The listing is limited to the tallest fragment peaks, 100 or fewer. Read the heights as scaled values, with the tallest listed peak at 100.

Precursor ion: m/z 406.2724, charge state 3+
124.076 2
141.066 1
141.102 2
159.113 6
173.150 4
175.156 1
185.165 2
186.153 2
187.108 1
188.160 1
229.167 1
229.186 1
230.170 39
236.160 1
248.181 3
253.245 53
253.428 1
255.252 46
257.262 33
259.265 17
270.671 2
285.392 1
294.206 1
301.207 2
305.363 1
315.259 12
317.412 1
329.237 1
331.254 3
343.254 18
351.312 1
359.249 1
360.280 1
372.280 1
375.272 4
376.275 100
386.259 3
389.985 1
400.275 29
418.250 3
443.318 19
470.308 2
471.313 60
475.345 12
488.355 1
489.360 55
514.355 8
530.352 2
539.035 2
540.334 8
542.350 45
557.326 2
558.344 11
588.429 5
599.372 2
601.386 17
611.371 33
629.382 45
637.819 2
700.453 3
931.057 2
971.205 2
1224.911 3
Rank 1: [+229.1629]-IGAASVIK[+229.1629] 0.98
Elemental formula: C50[13C]8H103N11[15N]2O14; Backbone bonds with an ion: 7 of 7; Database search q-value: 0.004; Protein match: Pyruvate kinase (KIW84_011328, A0A9D4YNY4); Organism: Pisum sativum; Order taken from the database: none
Ion assignments:
159.113: internal SV-CO
187.108: internal SV
230.170: tag ion
315.259: a1
343.254: b1
359.249: y1-NH3
372.280: a2
376.275: y1
400.275: b2
443.318: a3
471.313: b3
489.360: y2
514.355: a4
542.350: b4
588.429: y3
601.386: a5
611.371: b5-H2O
629.382: b5

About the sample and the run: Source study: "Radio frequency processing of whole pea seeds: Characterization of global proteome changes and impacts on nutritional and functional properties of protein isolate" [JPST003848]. Biological source: Lathyrus oleraceus subsp. oleraceus. Recorded for this sample: material: seed protein isolate. The digestion used trypsin. Acquired on Q Exactive.